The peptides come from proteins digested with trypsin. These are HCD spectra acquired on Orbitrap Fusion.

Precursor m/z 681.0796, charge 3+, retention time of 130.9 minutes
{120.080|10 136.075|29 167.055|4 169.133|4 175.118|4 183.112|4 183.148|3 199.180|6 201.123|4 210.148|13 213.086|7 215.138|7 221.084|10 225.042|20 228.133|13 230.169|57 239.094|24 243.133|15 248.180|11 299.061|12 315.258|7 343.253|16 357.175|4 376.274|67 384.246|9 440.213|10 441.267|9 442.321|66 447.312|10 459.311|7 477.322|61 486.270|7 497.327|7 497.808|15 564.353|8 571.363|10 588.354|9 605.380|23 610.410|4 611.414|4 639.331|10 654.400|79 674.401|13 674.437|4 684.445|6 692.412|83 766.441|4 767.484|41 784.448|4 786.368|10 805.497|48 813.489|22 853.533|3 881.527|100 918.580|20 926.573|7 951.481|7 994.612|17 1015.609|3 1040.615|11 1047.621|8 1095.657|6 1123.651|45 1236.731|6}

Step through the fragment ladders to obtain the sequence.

Precursor (3+) at m/z 681.0796: neutral mass 2040.217 Da.

The y ladder begins at 19.018 (water plus a proton) and is read from the C-terminus:
y1 376.274: +357.256 = K(+229.16)
y2 477.322: +101.048 = T
y3 605.380: +128.058 = Q
y4 692.412: +87.032 = S
y5 805.497: +113.085 = L/I
y6 918.580: +113.083 = L/I
y7 1047.621: +129.041 = E
Between the last y ion and the whole peptide (MH+): 993.60 = a gap, not read here

We read the b series from the N-terminus, starting from a proton (1.007):
b1 343.253: +342.246 = L/I with the terminal +229.16
b2 442.321: +99.068 = V
b4 654.400: +212.079 = a gap consistent with D + P
b5 767.484: +113.084 = L/I
b6 881.527: +114.043 = N
b7 994.612: +113.085 = L/I
b8 1123.651: +129.039 = E
b9 1236.731: +113.080 = L/I

So far the sequence reads (tmt)-LV(212.079 Da)LNLELLSQTK(tmt), with masses in place of the unread parts. I and L are not distinguished.

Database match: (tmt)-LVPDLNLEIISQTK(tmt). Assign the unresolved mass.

The gap of 212.079 is PD, calculated 212.080.
The whole peptide comes to 2040.224 Da, against 2040.217 measured.

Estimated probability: 99%
Annotated peaks: 376.274 is y(1) +K(tmt) | 477.322 is y(2) +T | 605.380 is y(3) +Q | 692.412 is y(4) +S | 805.497 is y(5) +I | 918.580 is y(6) +I | 1047.621 is y(7) +E | 343.253 is b(1) +(tmt)-L | 442.321 is b(2) +V | 654.400 is b(4) +PD | 767.484 is b(5) +L | 881.527 is b(6) +N | 994.612 is b(7) +L | 1123.651 is b(8) +E | 1236.731 is b(9) +I | 459.311 is y(2)-H2O | 588.354 is y(3)-NH3 | 674.401 is y(4)-H2O | 315.258 is a(1) | 853.533 is a(6) | 1095.657 is a(8) | 183.112 is int IS-H2O | 201.123 is int IS | 213.086 is int PD | 215.138 is int LE-CO | 228.133 is int LN | 243.133 is int LE | 357.175 is int NLE | 440.213 is int PDLN | 230.169 is intact tag